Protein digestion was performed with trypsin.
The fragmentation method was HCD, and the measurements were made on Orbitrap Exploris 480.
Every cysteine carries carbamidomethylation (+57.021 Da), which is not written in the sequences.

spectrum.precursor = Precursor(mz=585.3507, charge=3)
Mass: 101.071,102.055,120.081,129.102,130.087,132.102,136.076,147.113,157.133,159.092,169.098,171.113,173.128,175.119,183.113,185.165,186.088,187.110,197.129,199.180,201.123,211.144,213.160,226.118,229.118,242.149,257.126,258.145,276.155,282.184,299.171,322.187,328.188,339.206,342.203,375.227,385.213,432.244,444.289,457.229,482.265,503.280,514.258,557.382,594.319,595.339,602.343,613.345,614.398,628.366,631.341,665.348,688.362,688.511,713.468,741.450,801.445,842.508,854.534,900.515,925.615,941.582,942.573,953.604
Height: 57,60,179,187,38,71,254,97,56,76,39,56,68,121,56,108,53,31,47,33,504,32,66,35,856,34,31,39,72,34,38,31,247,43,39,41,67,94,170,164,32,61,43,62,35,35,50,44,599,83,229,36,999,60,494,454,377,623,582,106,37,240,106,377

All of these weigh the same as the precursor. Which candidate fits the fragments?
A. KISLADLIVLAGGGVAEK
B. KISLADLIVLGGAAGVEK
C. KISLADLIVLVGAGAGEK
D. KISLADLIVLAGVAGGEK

Candidate B. Compare the matched b and y ions: 10 for A, 13 for B, 9 for C and 9 for D.

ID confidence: near certain, 99%
Fragment assignments: 147.113 = y1, 276.155 = y2, 375.227 = y3, 432.244 = y4, 503.280 = y5, 631.341 = y7, 688.362 = y8, 801.445 = y9, 900.515 = y10, 628.366 = b6, 741.450 = b7, 854.534 = b8, 953.604 = b9, 129.102 = y1-H2O, 130.087 = y1-NH3, 258.145 = y2-H2O, 186.088 = GGA internal, 257.126 = GGAA internal, 299.171 = LGGA internal, 342.203 = DLI internal, 102.055 = immonium E
Another precursor seems to contribute: DLVEVGIGLVR, charge 2, m/z 585.35; its peaks: 175.119 = y1, 229.118 = b2, 328.188 = b3, 457.229 = b4, 614.398 = y6, 713.468 = y7, 842.508 = y8, 941.582 = y9